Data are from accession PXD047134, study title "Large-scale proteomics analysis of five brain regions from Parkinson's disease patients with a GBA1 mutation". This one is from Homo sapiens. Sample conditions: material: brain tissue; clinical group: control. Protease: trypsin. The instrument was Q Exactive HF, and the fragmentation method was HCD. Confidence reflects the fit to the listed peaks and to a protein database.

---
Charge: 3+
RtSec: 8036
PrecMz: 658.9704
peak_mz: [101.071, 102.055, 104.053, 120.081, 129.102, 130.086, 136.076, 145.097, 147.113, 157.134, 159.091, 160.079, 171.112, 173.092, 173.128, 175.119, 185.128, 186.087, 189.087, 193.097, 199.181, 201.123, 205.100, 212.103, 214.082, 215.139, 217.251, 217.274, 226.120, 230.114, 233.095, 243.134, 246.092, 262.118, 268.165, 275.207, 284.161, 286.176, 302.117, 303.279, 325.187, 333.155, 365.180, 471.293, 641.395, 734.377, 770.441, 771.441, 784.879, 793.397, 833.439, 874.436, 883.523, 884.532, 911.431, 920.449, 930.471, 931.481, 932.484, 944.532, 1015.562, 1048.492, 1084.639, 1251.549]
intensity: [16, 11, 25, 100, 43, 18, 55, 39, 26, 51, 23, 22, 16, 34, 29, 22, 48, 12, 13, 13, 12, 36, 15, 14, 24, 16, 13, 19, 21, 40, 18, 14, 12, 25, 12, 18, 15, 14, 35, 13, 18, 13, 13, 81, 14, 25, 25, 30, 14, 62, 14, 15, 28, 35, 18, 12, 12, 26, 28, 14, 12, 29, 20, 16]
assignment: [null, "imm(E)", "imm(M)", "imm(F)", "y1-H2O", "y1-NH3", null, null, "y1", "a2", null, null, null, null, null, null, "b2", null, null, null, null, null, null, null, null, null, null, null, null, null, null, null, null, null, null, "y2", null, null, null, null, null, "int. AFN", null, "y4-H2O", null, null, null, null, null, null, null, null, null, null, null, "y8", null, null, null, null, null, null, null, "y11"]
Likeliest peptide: IAFNMFDTDGNEMVDKK
Confidence: probable
Share of listed intensity explained: 29%; Bonds covered: 5 of 16; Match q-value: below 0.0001; From protein: Calcium uptake protein 3, mitochondrial (MICU3, Q86XE3); Species: Homo sapiens; Measured neutral mass: 1973.889 Da